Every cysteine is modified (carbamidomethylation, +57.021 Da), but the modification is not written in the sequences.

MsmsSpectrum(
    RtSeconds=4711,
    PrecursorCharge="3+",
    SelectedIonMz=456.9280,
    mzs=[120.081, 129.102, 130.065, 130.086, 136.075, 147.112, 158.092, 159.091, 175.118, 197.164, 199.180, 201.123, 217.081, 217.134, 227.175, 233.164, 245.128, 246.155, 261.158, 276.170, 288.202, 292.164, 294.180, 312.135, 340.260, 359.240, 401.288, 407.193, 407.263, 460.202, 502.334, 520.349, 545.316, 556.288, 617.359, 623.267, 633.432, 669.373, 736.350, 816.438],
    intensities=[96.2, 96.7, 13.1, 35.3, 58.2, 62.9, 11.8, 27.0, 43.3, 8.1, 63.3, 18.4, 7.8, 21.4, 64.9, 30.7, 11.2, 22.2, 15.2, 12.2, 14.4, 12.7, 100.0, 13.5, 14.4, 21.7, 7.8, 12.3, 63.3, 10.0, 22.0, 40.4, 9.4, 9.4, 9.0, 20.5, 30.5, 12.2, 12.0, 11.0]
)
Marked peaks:
y1	147.11
y2	294.18
y3	407.26
y4	520.35
y5	633.43
b2	292.16
b3	407.19
b5	623.27
b5++	312.14
b6	736.35
y1-H2O	129.10
y1-NH3	130.09
y2-H2O	276.17
y4-H2O	502.33
int. LL-CO	199.18
int. DT	217.08
int. LL	227.18
int. LF-CO	233.16
int. LF	261.16
int. LLI	340.26
int. KDTN[+0.9840]	460.20
imm. F	120.08
imm. Y	136.08
What it could be:
1. YKDTN[+0.9840]LLILFK (secure)
Formula: C66H105N13O18
Mass error: -5.8 ppm
Intensity explained: 77%
Cleavages seen: 8 of 10
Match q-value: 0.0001
Species: Mus musculus
Neutral mass: 1367.762 Da

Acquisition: Sample species: Mus musculus. The sample: material: male germ cells; fraction: fraction 5. The enzyme used for digestion was trypsin. Data were collected with HCD fragmentation on Q Exactive HF.